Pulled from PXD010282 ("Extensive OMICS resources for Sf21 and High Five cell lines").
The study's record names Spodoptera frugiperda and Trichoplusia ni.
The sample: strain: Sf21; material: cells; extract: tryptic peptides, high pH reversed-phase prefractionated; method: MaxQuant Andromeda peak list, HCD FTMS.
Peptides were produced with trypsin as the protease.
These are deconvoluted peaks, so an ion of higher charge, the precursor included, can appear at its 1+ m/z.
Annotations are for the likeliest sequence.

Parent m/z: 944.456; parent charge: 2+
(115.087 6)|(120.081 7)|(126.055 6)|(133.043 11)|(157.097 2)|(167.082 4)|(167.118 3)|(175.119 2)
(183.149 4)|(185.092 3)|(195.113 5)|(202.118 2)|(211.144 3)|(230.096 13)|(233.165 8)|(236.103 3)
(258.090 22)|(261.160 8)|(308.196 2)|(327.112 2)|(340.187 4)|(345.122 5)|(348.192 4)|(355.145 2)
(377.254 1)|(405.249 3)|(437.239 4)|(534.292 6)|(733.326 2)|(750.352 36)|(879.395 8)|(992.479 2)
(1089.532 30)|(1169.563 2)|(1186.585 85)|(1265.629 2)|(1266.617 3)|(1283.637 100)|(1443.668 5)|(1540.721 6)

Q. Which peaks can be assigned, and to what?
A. 175.12: y1, 750.35: y7, 879.40: y8, 992.48: y9, 1089.53: y10, 1186.59: y11, 1283.64: y12, 1443.67: y13, 1540.72: y14, 261.16: b2, 348.19: b3, 733.33: y7-NH3, 1169.56: y11-NH3, 1265.63: y12-H2O, 1266.62: y12-NH3, 233.17: a2, 157.10: SP-CO internal, 167.08: SP-H2O internal, 167.12: PP-CO internal, 183.15: PI-CO internal, 185.09: SP internal, 195.11: PP internal, 211.14: PI internal, 230.10: PC[+57.0215]-CO internal, 258.09: PC[+57.0215] internal, 308.20: PPI internal, 327.11: SPC[+57.0215]-H2O internal, 340.19: PIE internal, 345.12: SPC[+57.0215] internal, 355.15: PC[+57.0215]P internal, 405.25: PPPI internal, 437.24: PPIE internal, 534.29: PPPIE internal, 120.08: immonium F, 133.04: immonium C(cam)

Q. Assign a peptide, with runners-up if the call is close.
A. {"FLSPC[+57.0215]PPPIEPGSNYGR": 0.99}

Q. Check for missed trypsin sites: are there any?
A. None present.

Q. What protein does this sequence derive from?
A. Eukaryotic translation initiation factor 3 subunit L (LOC118272766, A0A2H1X138, Spodoptera frugiperda), residues 392 to 408; number of other genes with the same peptide: 1.